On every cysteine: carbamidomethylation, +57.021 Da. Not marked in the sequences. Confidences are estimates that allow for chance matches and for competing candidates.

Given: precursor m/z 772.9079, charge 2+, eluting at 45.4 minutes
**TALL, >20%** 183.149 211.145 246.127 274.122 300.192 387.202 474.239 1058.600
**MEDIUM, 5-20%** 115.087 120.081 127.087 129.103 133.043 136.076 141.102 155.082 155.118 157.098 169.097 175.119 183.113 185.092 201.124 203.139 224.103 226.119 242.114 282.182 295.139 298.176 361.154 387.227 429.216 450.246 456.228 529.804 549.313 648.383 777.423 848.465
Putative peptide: SSSGPAPLAEVVFQR
Confidence: probable, 90%
Calculated monoisotopic mass: 1543.7995 Da | Precursor mass error: +1.2 ppm | Bond coverage: 7 of 14 | Taxon: Macrostomum lignano | Neutral mass: 1543.801 Da
Ion assignments:
| m/z | ion |
|---|---|
| 175.119 | y1 |
| 450.246 | y3 |
| 549.313 | y4 |
| 648.383 | y5 |
| 777.423 | y6 |
| 848.465 | y7 |
| 1058.600 | y9 |
| 529.804 | y9^2 |
| 120.081 | immonium F |

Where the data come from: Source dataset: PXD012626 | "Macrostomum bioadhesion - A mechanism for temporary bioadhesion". The sample was prepared from Macrostomum lignano. The sample: strain: DV1. The protease here was trypsin. Instrument: Q Exactive; fragmentation: HCD.